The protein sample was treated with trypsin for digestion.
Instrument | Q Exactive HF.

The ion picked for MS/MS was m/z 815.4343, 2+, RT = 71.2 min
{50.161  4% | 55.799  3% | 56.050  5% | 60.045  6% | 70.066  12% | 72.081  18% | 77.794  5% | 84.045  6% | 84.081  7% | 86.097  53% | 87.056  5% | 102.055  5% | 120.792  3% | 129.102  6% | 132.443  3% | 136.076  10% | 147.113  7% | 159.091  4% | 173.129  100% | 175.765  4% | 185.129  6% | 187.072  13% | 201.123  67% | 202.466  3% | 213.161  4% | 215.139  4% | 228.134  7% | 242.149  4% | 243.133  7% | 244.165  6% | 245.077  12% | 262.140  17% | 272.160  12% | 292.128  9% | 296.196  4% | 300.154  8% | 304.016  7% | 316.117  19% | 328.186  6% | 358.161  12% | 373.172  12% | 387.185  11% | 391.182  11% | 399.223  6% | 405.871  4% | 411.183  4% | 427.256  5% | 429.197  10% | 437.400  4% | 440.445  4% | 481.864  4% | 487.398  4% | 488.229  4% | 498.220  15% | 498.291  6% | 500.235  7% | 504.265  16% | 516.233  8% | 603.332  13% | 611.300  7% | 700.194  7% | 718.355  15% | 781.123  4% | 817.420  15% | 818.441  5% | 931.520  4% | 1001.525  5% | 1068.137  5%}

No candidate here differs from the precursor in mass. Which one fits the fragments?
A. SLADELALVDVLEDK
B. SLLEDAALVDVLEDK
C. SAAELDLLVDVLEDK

Answer A: SLADELALVDVLEDK.

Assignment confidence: 0.99
Peak annotations:
a1 60.045
imm(V) 72.081
imm(E-H2O) 84.045
imm(K-NH3) 84.081
imm(L/I) 86.097
imm(E) 102.055
y1-H2O 129.102
y1 147.113
a2 173.129
internal-LA 185.129
internal-AD 187.072
b2 201.123
internal-LV 213.161
internal-EL-CO 215.139
internal-EL 243.133
a3 244.165
internal-DE 245.077
y2 262.140
b3 272.160
internal-LAD 300.154
internal-LVD 328.186
internal-DEL 358.161
y3-H2O 373.172
b4 387.185
y3 391.182
internal-ALVD 399.223
internal-ELAL 427.256
internal-LADE 429.197
b5-H2O 498.220
y4 504.265
b5 516.233
y5 603.332
b6-H2O 611.300
y6 718.355
y7 817.420